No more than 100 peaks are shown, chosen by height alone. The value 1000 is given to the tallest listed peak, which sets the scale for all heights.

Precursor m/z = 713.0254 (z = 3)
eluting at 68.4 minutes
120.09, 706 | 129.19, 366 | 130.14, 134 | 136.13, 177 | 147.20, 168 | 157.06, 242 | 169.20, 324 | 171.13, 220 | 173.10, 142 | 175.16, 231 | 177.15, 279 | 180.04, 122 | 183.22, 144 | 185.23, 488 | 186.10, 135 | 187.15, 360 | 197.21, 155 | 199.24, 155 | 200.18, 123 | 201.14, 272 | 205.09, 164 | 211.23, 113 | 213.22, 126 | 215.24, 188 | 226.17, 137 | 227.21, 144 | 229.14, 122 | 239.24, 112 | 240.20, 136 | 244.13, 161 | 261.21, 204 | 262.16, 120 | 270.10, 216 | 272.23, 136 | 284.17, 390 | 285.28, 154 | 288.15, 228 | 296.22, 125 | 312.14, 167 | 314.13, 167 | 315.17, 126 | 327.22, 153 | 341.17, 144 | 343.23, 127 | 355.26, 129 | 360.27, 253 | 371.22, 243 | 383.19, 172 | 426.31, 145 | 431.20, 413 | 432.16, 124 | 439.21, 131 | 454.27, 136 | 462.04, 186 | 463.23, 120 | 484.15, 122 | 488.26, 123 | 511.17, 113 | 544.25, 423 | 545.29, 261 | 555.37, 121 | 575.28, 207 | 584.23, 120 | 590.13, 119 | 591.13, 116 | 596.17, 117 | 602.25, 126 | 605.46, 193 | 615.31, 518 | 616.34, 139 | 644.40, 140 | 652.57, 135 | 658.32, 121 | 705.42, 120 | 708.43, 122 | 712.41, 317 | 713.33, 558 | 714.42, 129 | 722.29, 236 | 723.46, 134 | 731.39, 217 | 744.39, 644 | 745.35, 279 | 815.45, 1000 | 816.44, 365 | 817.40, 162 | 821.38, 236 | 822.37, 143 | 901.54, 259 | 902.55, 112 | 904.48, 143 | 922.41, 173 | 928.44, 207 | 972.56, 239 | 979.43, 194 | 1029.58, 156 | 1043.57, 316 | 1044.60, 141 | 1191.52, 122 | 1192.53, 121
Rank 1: LM[+15.9949]GEQFVTGETIAEALANAR
Reliability: firm
Modifications: oxidation on M2
Explained intensity: 37%
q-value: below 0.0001
Protein match: Bifunctional protein PutA (putA, P09546)
Neutral mass: 2136.054 Da
Order not shown by the fragments: L1-M2, G3-Q5, N18-A19
Labelled peaks:
y1+ 175.16
y3+ 360.27
y4+ 431.20
y5+ 544.25
y6+ 615.31
y7+ 744.39
y8+ 815.45
y9+ 928.44
y10+ 1029.58
y14++ 708.43
b2+ 261.21
b5+ 575.28
b6+ 722.29
b7+ 821.38
b8+ 922.41
b9+ 979.43
b11++ 605.46
y1-H2O+ 157.06
y2-NH3+ 229.14
b11-H2O+ 1191.52
immonium F 120.09
y4+ M+1 432.16
y6+ M+1 616.34
b6+ M+1 723.46
y7+ M+1 745.35
y8+ M+1 816.44
b7+ M+1 822.37

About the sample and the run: The sample material stems from Escherichia coli. Sample details: material: cell pellet; medium: Mueller-Hinton II broth; time: overnight culture. Enzymatic digestion was performed using trypsin. Spectra were acquired by HCD fragmentation; the instrument was Orbitrap Fusion Lumos. The fragment scans are low resolution (about ±0.5 m/z).